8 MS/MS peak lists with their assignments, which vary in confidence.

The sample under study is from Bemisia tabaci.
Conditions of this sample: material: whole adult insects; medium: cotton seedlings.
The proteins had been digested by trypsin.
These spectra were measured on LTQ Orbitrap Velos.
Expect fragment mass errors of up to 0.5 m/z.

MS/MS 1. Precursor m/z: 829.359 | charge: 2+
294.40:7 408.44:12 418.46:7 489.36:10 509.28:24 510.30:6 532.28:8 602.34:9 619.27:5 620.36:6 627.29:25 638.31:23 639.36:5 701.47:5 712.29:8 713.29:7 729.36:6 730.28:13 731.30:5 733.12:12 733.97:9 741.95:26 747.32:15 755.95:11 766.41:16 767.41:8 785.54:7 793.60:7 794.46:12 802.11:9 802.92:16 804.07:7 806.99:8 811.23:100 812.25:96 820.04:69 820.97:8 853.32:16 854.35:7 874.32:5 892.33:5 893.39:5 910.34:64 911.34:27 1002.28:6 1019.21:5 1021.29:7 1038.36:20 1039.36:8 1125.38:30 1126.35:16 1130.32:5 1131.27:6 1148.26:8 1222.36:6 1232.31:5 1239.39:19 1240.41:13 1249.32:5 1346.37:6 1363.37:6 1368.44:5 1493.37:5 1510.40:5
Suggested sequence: SSNENSQGSQETNFK via the M+1 peak
Estimated probability: 99%
Chemical formula: C65H101N21O30; Protein match: Uncharacterized protein (BEMITA_LOCUS13194, A0A9P0CBN9); Neutral mass: 1656.703 Da (M+1 peak)
Fragment matches: 408.44: y3, 509.28: y4, 510.30: y4 M+1, 532.28: b5, 602.34: b6-NH3, 619.27: b6, 638.31: y5, 639.36: y5 M+1, 729.36: b7-H2O, 730.28: b7-NH3, 731.30: b7-NH3 M+1, 741.95: y13(2+), 747.32: b7, 766.41: y6, 767.41: y6 M+1, 785.54: y14(2+), 820.04: p-H2O(2+), 853.32: y7, 854.35: y7 M+1, 874.32: b9-NH3, 892.33: y8-H2O, 910.34: y8, 911.34: y8 M+1, 1002.28: b10-NH3, 1019.21: b10, 1021.29: y9-NH3, 1038.36: y9, 1039.36: y9 M+1, 1125.38: y10, 1126.35: y10 M+1, 1130.32: b11-H2O, 1131.27: b11-NH3, 1148.26: b11, 1222.36: y11-NH3, 1232.31: b12-NH3, 1239.39: y11, 1240.41: y11 M+1, 1249.32: b12, 1346.37: b13-NH3, 1363.37: b13, 1368.44: y12, 1510.40: b14

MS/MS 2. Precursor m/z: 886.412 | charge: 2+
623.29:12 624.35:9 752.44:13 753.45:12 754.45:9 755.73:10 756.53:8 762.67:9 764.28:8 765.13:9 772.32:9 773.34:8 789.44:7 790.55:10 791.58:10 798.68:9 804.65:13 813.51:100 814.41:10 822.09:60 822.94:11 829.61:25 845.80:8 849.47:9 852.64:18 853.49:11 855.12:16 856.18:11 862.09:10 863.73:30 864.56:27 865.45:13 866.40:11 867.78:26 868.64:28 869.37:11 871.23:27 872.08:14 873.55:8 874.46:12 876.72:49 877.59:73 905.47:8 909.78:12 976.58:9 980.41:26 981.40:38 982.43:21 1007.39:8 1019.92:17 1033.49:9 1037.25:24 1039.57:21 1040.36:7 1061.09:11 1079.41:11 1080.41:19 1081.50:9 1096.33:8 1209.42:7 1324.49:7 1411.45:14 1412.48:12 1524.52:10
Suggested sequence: MN(deam)LSDEVDLEDYVAR via the M+2 peak
Estimated probability: 50%
Not ruled out: MNLSDEVDLEDYVAR via the M+3 peak - 35%; anything else - 15%
Either deamidation, or the instrument picked a heavier isotope.
Protein match: 26S proteasome regulatory subunit 6B (BEMITA_LOCUS5676, A0A9P0F281); Neutral mass: 1770.809 Da (M+2 peak)
Fragment matches (best match): 623.29: y5, 752.44: y6, 762.67: y13(2+), 772.32: b7-H2O, 876.72: p-H2O(2+), 905.47: b8, 980.41: y8, 1079.41: y9, 1524.52: b13

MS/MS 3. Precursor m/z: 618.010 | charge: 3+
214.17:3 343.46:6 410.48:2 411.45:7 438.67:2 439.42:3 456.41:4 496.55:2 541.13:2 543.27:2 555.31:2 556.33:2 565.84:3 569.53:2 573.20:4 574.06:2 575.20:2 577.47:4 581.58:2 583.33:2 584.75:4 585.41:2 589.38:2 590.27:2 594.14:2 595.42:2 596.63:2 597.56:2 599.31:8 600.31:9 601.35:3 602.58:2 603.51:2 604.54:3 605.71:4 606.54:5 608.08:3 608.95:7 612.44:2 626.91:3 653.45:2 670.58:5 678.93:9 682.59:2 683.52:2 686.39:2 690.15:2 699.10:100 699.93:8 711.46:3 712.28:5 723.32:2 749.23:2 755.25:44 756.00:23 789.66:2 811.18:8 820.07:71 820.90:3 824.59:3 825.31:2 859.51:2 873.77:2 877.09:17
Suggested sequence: VNQ(deam)IGSVTESIAAHLLAK
Estimated probability: 90%
Chemical formula: C81H138N22O27; Protein match: Enolase (BEMITA_LOCUS13484, A0A7S5HG60); Neutral mass: 1851.008 Da
Fragment matches: 214.17: b2, 577.47: y11(2+), 600.31: b6, 601.35: b6 M+1, 626.91: y12(2+), 670.58: y13(2+), 699.10: y14(2+), 755.25: y15(2+), 811.18: y16-H2O(2+), 820.07: y16(2+), 877.09: y17(2+)

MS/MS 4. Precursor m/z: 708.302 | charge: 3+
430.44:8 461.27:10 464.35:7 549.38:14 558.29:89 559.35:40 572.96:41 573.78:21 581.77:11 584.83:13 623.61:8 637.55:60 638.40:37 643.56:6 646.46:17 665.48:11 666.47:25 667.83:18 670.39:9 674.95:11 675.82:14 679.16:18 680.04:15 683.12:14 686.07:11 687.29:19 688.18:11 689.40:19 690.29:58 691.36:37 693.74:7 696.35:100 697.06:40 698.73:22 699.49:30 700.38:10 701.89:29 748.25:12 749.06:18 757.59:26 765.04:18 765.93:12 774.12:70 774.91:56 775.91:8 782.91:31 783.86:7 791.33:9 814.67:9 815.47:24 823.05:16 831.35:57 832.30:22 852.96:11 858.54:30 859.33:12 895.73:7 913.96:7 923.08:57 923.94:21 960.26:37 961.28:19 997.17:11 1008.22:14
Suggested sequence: QC(mmts)EAMRPYHEGSEPQTGR via the M+1 peak
Estimated probability: 99%
Chemical formula: C85H132N28O30S3; Protein match: Reelin domain-containing protein (BEMITA_LOCUS7510, A0A9P0F4H4); Neutral mass: 2121.884 Da (M+1 peak)
Fragment matches: 461.27: y4, 549.38: y10(2+), 558.29: y5, 559.35: y5 M+1, 581.77: b9(2+), 646.46: b10(2+), 674.95: b11(2+), 679.16: y12(2+), 687.29: y6, 748.25: b6-NH3 or y13-H2O(2+), 757.59: y13(2+), 765.04: b6, 765.93: b6 M+1, 774.12: y7, 782.91: b13(2+), 823.05: y14(2+), 831.35: y8, 832.30: y8 M+1, 858.54: y15(2+), 895.73: b15(2+), 913.96: y16-H2O(2+), 923.08: y16(2+), 960.26: y9, 961.28: y9 M+1

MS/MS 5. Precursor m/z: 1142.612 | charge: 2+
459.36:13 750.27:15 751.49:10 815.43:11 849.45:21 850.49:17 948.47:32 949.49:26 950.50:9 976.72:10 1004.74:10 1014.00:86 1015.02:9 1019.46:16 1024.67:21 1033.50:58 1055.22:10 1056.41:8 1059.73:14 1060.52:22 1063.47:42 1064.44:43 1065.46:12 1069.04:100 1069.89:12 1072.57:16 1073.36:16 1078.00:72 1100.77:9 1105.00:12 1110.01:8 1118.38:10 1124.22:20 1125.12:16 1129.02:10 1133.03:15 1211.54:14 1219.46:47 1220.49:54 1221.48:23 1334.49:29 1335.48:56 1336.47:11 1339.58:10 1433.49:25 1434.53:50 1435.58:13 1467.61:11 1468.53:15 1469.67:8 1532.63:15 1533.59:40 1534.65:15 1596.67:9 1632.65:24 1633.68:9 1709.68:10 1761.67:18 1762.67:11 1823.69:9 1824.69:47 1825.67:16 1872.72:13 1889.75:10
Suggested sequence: KKHQEVVVDFQ(deam)EQLDQLAK via the M+1 peak
Estimated probability: 85%
Not ruled out: anything else - 15%
Chemical formula: C101H163N27O33; Protein match: Uncharacterized protein (BEMITA_LOCUS10625, A0A9P0AG13); Neutral mass: 2283.209 Da (M+1 peak)
Fragment matches: 750.27: b6, 815.43: y7, 849.45: b7, 948.47: b8, 1014.00: y17(2+), 1033.50: b17(2+), 1063.47: b9, 1069.04: b18(2+) or y18-H2O(2+), 1073.36: y9, 1078.00: y18(2+), 1133.03: p-H2O(2+), 1220.49: y10, 1221.48: y10 M+1, 1335.48: y11, 1336.47: y11 M+1, 1339.58: b11, 1434.53: y12, 1435.58: y12 M+1, 1468.53: b12, 1469.67: b12 M+1, 1533.59: y13, 1534.65: y13 M+1, 1596.67: b13, 1632.65: y14, 1633.68: y14 M+1, 1709.68: b14, 1761.67: y15, 1762.67: y15 M+1, 1824.69: b15, 1825.67: b15 M+1, 1872.72: y16-NH3, 1889.75: y16

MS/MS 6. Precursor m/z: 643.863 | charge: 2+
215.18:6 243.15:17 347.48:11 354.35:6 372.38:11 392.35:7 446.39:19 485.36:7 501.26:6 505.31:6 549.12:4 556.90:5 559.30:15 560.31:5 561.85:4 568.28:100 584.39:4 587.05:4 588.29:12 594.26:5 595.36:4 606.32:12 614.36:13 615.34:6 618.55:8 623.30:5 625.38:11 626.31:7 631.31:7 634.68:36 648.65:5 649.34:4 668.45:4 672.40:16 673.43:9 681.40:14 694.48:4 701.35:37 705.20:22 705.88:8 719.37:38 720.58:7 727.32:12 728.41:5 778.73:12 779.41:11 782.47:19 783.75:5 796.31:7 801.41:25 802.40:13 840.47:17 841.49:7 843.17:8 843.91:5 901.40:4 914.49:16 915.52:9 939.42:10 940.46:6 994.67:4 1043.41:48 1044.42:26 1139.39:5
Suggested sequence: IEELELIVAEK via the M+1 peak
Estimated probability: 99%
Chemical formula: C58H100N12O20; Protein match: 26S proteasome regulatory subunit 8 (BEMITA_LOCUS5737, A0A9P0F3H5); Neutral mass: 1285.711 Da (M+1 peak)
Fragment matches: 215.18: a2, 243.15: b2, 354.35: b3-H2O, 372.38: b3, 446.39: y4, 485.36: b4, 559.30: y5, 560.31: y5 M+1, 587.05: y10(2+), 614.36: b5, 615.34: b5 M+1, 634.68: p-H2O(2+), 672.40: y6, 673.43: y6 M+1, 727.32: b6, 728.41: b6 M+1, 801.41: y7, 802.40: y7 M+1, 840.47: b7, 841.49: b7 M+1, 914.49: y8, 915.52: y8 M+1, 939.42: b8, 940.46: b8 M+1, 1043.41: y9, 1044.42: y9 M+1

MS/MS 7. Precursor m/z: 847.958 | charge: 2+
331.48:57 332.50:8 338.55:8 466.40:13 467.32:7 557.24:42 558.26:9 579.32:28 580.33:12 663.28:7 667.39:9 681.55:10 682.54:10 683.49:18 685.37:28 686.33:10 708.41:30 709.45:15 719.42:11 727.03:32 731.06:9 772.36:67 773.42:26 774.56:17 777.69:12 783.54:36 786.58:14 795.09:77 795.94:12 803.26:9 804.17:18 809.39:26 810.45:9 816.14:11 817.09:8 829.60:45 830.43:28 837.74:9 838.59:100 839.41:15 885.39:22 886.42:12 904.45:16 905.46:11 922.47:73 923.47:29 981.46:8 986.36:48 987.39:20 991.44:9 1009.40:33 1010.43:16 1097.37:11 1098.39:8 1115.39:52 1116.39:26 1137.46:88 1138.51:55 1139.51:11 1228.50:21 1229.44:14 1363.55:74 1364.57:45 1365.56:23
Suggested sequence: KLSHLETISKPEPQS via the M+1 peak
Estimated probability: 99%
Chemical formula: C74H124N20O25; Neutral mass: 1693.901 Da (M+1 peak)
Fragment matches: 466.40: b4, 557.24: y5, 558.26: y5 M+1, 579.32: b5, 580.33: b5 M+1, 683.49: y12(2+), 685.37: y6, 686.33: y6 M+1, 708.41: b6, 709.45: b6 M+1, 727.03: y13(2+), 731.06: b13(2+), 772.36: y7, 773.42: y7 M+1, 783.54: y14(2+), 795.09: b14(2+), 809.39: b7, 810.45: b7 M+1, 838.59: p-H2O(2+), 885.39: y8, 886.42: y8 M+1, 904.45: b8-H2O, 922.47: b8, 923.47: b8 M+1, 986.36: y9, 987.39: y9 M+1, 991.44: b9-H2O, 1009.40: b9, 1010.43: b9 M+1, 1115.39: y10, 1116.39: y10 M+1, 1137.46: b10, 1138.51: b10 M+1, 1228.50: y11, 1229.44: y11 M+1, 1363.55: b12, 1364.57: b12 M+1

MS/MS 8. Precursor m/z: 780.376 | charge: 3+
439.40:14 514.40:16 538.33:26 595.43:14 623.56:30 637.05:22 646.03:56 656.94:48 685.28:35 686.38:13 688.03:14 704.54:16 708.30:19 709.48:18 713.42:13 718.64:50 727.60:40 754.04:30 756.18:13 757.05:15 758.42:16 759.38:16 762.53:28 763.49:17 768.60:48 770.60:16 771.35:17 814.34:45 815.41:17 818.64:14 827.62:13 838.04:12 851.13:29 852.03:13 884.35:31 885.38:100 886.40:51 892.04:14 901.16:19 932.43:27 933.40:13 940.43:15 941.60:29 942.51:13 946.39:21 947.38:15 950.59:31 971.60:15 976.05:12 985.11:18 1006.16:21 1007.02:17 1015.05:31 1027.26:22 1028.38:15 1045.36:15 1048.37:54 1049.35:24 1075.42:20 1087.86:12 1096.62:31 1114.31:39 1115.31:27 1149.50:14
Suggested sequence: KQLFEGGWENTYAEFVEYK via the M+1 peak
Estimated probability: 99%
Chemical formula: C110H152N24O33; Protein match: Troponin T (BEMITA_LOCUS5812, A0A9P0C9B1); Neutral mass: 2338.106 Da (M+1 peak)
Fragment matches: 538.33: b9(2+) or y4, 595.43: b10(2+), 646.03: b11(2+), 685.28: y5, 686.38: y5 M+1, 727.60: b12(2+), 814.34: y6, 815.41: y6 M+1, 827.62: b14(2+), 885.38: y7, 886.40: y7 M+1, 892.04: b15-H2O(2+), 946.39: b8, 947.38: b8 M+1, 950.59: b16(2+), 985.11: y16(2+), 1015.05: b17(2+), 1048.37: y8, 1049.35: y8 M+1, 1075.42: b9, 1096.62: b18(2+), 1149.50: y9